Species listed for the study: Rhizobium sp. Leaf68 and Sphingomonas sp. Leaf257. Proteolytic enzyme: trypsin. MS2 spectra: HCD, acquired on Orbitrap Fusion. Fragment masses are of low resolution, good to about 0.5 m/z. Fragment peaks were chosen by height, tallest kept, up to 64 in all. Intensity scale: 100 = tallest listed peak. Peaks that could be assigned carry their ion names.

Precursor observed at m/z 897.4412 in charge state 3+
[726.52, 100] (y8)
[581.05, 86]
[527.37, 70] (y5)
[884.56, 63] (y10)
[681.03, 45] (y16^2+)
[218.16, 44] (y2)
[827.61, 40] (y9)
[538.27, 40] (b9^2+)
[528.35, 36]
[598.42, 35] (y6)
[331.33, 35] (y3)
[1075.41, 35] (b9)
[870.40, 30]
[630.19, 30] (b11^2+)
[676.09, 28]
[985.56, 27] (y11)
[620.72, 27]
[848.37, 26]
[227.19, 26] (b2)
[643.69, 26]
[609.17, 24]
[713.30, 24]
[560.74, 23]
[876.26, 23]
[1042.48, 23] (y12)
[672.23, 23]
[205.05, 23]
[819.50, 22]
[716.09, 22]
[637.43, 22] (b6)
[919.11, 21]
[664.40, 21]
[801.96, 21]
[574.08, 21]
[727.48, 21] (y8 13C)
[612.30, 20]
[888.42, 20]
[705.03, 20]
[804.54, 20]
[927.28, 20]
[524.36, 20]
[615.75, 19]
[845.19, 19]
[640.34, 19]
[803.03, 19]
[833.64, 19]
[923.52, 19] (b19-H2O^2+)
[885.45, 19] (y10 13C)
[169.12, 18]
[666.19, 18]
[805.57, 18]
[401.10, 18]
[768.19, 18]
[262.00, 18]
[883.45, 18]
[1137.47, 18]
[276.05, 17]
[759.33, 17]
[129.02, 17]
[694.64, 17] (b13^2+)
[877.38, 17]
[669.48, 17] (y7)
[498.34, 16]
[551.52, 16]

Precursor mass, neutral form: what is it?
First m/z − 1.00728, then × 3: 2689.302 Da.

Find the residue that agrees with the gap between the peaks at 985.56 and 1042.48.
The residue matching the gap of 56.92 is glycine (G), residue mass 57.02.

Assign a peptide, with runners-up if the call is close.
{"LLEGSHMC(cam)FIAAGM(ox)GGGTGTGAAPVIAK": "99%"}

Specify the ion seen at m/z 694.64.
m/z 694.64: b13^2+, the first 13 residues (LLEGSHMCFIAAG), charge 2+.

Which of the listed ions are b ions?
b2, b6, b9, b11 and b13.

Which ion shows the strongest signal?
The ion observed at m/z 726.52 is y8. It represents the last 8 residues (GAAPVIAK), charge 1+.

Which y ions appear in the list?
y2, y3, y5, y6, y7, y8, y9, y10, y11, y12 and y16.